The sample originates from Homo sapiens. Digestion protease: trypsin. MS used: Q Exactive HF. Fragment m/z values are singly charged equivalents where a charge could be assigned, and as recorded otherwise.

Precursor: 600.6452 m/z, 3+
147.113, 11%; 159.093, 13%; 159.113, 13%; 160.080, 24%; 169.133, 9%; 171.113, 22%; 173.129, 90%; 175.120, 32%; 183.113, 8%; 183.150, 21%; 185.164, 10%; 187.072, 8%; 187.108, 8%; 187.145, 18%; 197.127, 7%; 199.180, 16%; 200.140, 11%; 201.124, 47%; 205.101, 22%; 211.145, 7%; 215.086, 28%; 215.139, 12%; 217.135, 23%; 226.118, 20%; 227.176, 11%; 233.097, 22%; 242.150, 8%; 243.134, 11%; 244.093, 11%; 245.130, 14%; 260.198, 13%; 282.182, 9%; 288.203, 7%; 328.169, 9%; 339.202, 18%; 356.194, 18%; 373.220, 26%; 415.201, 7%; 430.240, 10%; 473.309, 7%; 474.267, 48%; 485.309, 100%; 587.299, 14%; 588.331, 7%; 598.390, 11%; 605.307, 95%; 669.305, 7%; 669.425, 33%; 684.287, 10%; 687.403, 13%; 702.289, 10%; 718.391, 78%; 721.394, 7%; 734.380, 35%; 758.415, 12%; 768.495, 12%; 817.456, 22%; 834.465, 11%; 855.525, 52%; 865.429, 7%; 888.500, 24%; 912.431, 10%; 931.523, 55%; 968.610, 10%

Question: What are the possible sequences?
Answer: SLEEGEGPIAVIMTPTR [confident, 99%]

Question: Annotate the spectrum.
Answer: 173.13: a2; 175.12: y1; 183.11: b2-H2O; 201.12: b2; 244.09: int(GEG); 282.18: int(PIA); 339.20: int(GPIA); 356.19: y3-NH3; 373.22: y3; 474.27: y4; 587.30: y5-H2O; 605.31: y5; 684.29: b7-H2O; 702.29: b7; 718.39: y6; 817.46: y7; 888.50: y8; 912.43: b9

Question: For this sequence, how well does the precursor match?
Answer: Referenced to the computed m/z of 600.6451, the error is +0.2 ppm.